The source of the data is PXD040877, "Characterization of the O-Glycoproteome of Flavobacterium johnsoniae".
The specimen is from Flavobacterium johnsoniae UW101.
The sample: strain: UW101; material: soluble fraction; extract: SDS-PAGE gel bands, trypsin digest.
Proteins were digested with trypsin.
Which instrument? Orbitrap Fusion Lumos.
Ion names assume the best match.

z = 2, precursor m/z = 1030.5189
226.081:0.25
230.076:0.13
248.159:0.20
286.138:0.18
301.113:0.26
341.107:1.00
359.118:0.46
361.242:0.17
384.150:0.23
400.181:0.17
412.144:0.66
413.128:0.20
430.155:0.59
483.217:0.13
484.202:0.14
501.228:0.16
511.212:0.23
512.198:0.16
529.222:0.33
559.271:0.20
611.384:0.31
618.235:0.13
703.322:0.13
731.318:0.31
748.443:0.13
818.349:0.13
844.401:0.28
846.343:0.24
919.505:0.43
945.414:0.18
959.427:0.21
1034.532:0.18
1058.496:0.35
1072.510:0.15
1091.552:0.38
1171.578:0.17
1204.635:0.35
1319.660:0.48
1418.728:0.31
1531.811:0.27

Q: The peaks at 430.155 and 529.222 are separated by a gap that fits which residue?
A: A gap of 99.067 fits valine (V), residue mass 99.068.

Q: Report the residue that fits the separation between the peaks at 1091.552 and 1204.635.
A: Measured gap 113.083 versus residue mass 113.084: a match to leucine or isoleucine (L/I).

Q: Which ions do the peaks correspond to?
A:
y2+ +TK 248.159
y3+ +I 361.242
y5+ +HI 611.384
y6+ +H 748.443
y8+ +GN 919.505
y9+ +N(+0.98) 1034.532
y10+ +G 1091.552
y11+ +L 1204.635
y12+ +D 1319.660
y13+ +V 1418.728
y14+ +L 1531.811
b3+ +END 359.118
b4+ +A 430.155
b5+ +V 529.222
b2-H2O+ 226.081
b3-H2O+ 341.107
b4-H2O+ 412.144
b4-NH3+ 413.128
b5-H2O+ 511.212
b5-NH3+ 512.198
a5+ 501.228
int ND 230.076
int DAV 286.138
int NDA 301.113
int NDAV 400.181

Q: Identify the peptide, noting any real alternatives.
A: ENDAVLVDLGN(+0.98)GNHHIITK [firm, 99%]

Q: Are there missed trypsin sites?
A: None were missed.

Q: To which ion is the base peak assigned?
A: That's b3-H2O+ at m/z 341.107, in other words the first 3 residues (END), charge 1+ after loss of water.

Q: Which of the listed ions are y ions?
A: y2, y3, y5, y6, y8, y9, y10, y11, y12, y13 and y14.

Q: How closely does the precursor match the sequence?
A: The calculated value is m/z 1030.5240, and the resulting error is -4.9 ppm.